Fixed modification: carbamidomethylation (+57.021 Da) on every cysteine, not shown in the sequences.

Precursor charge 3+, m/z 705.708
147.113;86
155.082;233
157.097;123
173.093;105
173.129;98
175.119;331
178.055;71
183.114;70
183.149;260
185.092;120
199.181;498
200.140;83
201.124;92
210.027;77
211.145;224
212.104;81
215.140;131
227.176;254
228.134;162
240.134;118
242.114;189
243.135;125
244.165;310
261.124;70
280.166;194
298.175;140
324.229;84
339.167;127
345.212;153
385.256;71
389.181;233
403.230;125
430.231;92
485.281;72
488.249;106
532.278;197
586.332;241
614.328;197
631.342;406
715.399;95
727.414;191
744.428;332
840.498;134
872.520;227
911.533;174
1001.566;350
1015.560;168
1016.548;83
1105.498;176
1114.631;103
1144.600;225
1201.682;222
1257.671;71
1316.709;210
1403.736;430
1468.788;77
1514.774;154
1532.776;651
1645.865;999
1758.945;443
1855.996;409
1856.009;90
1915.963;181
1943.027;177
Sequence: ATSPLLESDSIEKIVEIDR, 0.99
Modified residues: none; Elemental formula: C91H155N23O34; Calculated mass: 2114.1107 Da; Intensity explained: 69%; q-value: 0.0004; Organism: Saccharomyces cerevisiae; Order not fixed by the main ion series: A1-T2, I17-D18
Explained peaks:
b2-H2O+	155.082
internal-SP-CO	157.097
b2+	173.093
internal-SI-CO	173.129
y1+	175.119
internal-SI-H2O	183.114
internal-PL-CO	183.149
internal-SP	185.092
internal-LL-CO	199.181
internal-SI	201.124
internal-PL	211.145
internal-LE-CO	215.140
internal-LL	227.176
b3-H2O+	242.114
internal-LE	243.135
internal-SPL-H2O	280.166
internal-SPL	298.175
internal-PLL	324.229
b4-H2O+	339.167
y3+	403.230
y4+	532.278
y5+	631.342
y6+	744.428
y7+	872.520
y8+	1001.566
y9+	1114.631
y10+	1201.682
y11+	1316.709
y12+	1403.736
y13-H2O+	1514.774
y13+	1532.776
y14+	1645.865
y15+	1758.945
y16+	1855.996
y17+	1943.027

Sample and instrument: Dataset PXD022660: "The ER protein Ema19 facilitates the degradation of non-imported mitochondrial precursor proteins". The study's record names Chlamydomonas reinhardtii and Saccharomyces cerevisiae. The sample: material: cell lysate; medium: full medium with 2% glucose; extract: GFP-Trap co-immunoprecipitation, on-bead tryptic digest. The protein sample was treated with trypsin for digestion. For these measurements the instrument was Q Exactive HF. Fragment m/z values are singly charged equivalents where a charge could be assigned, and as recorded otherwise.